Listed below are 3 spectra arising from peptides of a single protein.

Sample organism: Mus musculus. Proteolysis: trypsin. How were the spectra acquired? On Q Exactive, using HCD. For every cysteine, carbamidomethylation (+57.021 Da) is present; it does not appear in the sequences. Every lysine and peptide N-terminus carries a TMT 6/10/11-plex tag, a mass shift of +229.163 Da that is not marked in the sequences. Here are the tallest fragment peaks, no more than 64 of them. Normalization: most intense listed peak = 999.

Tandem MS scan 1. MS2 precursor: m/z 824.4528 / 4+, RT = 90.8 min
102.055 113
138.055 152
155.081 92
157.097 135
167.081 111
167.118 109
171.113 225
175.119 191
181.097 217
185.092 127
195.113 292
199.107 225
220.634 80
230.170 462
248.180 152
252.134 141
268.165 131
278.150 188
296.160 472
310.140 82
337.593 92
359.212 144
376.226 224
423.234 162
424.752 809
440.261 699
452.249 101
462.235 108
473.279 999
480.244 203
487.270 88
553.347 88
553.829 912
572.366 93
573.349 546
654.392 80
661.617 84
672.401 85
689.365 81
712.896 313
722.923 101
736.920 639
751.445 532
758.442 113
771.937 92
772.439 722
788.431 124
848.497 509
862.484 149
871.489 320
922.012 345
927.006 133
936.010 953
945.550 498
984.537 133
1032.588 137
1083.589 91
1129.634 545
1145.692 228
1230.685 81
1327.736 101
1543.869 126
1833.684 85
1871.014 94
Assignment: EQTTVKPTEAPTEPPTPSPPPTIPPAR
Confidence: 99%
Other contenders: none
Fragment matches: 473.279 is y9++, 936.010 is b13++, 424.752 is y8++, 772.439 is b10++, 440.261 is y4, 736.920 is b9++, 573.349 is b6++, 1129.634 is y11, 751.445 is y7, 848.497 is y8, 945.550 is y9, 296.160 is internal PPT, 230.170 is whole tag, 871.489 is b12++, 712.896 is y14++, 195.113 is internal PP, 1145.692 is b6, 171.113 is internal PT-CO, 199.107 is internal PT, 376.226 is y7++, 181.097 is internal PT-H2O, 480.244 is internal PPTPS, 175.119 is y1, 278.150 is internal PPT-H2O, 423.234 is y4-NH3, 862.484 is b12-H2O++, 359.212 is b1, 1032.588 is y10, 157.097 is internal PS-CO, 927.006 is b13-H2O++, 984.537 is b14++, 185.092 is internal PS, 1543.869 is b10, 788.431 is b5, 102.055 is immonium E, 167.081 is internal PS-H2O, 167.118 is internal PP-CO, 1327.736 is y13, 1871.014 is b13, 1083.589 is b16++, 553.347 is y5, 487.270 is b2, 672.401 is b8++, 689.365 is b4, 1230.685 is y12, 220.634 is y4++, 654.392 is y6

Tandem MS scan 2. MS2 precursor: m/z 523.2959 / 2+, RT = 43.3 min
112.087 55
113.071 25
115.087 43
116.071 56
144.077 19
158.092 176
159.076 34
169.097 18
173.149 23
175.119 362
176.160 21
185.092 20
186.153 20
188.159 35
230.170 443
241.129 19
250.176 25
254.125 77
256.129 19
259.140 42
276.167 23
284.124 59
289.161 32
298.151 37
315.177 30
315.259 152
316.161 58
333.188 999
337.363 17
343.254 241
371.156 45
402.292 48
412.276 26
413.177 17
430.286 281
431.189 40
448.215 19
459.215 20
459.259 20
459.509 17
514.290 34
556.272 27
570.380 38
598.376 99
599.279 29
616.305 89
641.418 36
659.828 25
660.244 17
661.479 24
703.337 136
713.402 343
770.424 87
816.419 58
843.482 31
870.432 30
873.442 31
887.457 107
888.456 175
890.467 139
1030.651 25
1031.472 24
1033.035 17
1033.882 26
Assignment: LSPADGTR
Confidence: 99%
Other contenders: none
Fragment matches: 333.188 is y3, 230.170 is whole tag, 175.119 is y1, 713.402 is b5, 430.286 is b2, 343.254 is b1, 158.092 is y1-NH3, 315.259 is a1, 703.337 is y7, 598.376 is b4, 616.305 is y6, 770.424 is b6, 284.124 is internal PAD, 316.161 is y3-NH3, 112.087 is immonium R-NH3, 402.292 is a2, 371.156 is internal SPAD, 259.140 is y2-NH3, 431.189 is y4-NH3, 570.380 is a4, 159.076 is internal GT, 514.290 is parent-H2O++, 315.177 is y3-H2O, 599.279 is y6-NH3, 412.276 is b2-H2O, 276.167 is y2, 185.092 is internal SP, 448.215 is y4, 256.129 is internal SPA, 169.097 is internal PA

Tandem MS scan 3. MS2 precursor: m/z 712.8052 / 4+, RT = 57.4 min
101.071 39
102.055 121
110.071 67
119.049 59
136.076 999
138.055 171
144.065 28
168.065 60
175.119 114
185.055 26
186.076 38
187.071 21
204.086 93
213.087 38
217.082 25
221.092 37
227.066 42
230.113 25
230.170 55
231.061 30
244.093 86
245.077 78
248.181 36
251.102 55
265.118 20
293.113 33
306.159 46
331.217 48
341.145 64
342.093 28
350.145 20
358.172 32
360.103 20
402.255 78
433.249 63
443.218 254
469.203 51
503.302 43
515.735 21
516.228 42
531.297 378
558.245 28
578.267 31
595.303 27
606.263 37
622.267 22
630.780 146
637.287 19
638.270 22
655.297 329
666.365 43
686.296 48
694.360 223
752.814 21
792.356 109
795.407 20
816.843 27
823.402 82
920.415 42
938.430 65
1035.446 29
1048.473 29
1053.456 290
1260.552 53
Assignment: TAEYEDDYGADEPDQQHPDHMR
Confidence: 99%
Other contenders: none
Fragment matches: 136.076 is immonium Y, 531.297 is b3, 655.297 is y5, 1053.456 is b7, 443.218 is y3, 694.360 is b4, 630.780 is y10++, 102.055 is immonium E, 175.119 is y1, 792.356 is y6, 244.093 is internal DQ, 823.402 is b5, 245.077 is internal ED, 402.255 is b2, 110.071 is immonium H, 938.430 is b6, 341.145 is internal PDQ, 230.170 is whole tag, 1260.552 is y10, 469.203 is internal PDQQ, 331.217 is b1, 686.296 is y11-H2O++, 306.159 is y2, 666.365 is a4, 503.302 is a3, 516.228 is y8-NH3++, 227.066 is internal ED-H2O, 920.415 is y7, 101.071 is immonium Q, 213.087 is internal PD, 221.092 is internal YG, 606.263 is internal PDQQH, 293.113 is internal EY, 231.061 is internal DD, 1035.446 is b7-H2O, 1048.473 is y8, 558.245 is y4, 342.093 is internal EDD-H2O, 816.843 is y14++, 217.082 is internal ED-CO, 622.267 is y10-NH3++, 638.270 is y5-NH3, 187.071 is internal AD, 752.814 is y12++, 515.735 is y8-H2O++, 795.407 is a5, 350.145 is internal HPD, 265.118 is internal EY-CO, 360.103 is internal EDD, 637.287 is y5-H2O

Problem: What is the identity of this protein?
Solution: Collagen alpha-1(XII) chain (Col12a1, Q60847).